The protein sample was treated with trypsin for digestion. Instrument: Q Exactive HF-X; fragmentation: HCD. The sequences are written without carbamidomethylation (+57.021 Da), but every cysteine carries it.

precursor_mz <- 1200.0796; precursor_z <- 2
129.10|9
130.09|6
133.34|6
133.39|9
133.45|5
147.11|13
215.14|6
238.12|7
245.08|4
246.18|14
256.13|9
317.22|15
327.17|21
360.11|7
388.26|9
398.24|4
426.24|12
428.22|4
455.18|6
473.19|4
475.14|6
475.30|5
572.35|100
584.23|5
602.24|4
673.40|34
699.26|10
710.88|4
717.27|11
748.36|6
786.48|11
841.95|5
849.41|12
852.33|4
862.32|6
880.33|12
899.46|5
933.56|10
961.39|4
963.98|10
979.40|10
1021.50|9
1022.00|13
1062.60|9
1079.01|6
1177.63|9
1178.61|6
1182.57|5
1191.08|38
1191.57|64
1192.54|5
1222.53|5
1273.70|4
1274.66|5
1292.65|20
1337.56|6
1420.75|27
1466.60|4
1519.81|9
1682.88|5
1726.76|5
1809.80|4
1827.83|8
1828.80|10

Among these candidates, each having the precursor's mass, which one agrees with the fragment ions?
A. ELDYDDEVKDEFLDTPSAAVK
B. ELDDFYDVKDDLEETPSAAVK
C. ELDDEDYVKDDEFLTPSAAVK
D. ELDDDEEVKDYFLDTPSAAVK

ELDDEDYVKDDEFLTPSAAVK, labeled C.

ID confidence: very high
Matched peaks:
ion	m/z
y1 +K	147.11
y2 +V	246.18
y3 +A	317.22
y4 +A	388.26
y5 +S	475.30
y6 +P	572.35
y7 +T	673.40
y8 +L	786.48
y9 +F	933.56
y10 +E	1062.60
y11 +D	1177.63
y12 +D	1292.65
y13 +K	1420.75
y13^2	710.88
y14 +V	1519.81
y15 +Y	1682.88
y15^2	841.95
y16^2 +D	899.46
y17^2 +E	963.98
y18^2 +D	1021.50
y19^2 +D	1079.01
b4	473.19
b5 +E	602.24
b6 +D	717.27
b7 +Y	880.33
b8 +V	979.40
b10 +KD	1222.53
b11 +D	1337.56
b12 +E	1466.60
b14 +FL	1726.76
y1-18	129.10
y1-17	130.09
b4-18	455.18
b5-18	584.23
b6-18	699.26
b7-18	862.32
b8-18	961.39
b15-18	1809.80
a2	215.14
a7	852.33
p-18^2	1191.08
p-17^2	1191.57
int(PSA-18)	238.12
int(DE)	245.08
int(PSA)	256.13
int(PSAA)	327.17
int(DDE)	360.11
int(PSAAV)	426.24
int(DDED)	475.14
y18^2+i	1022.00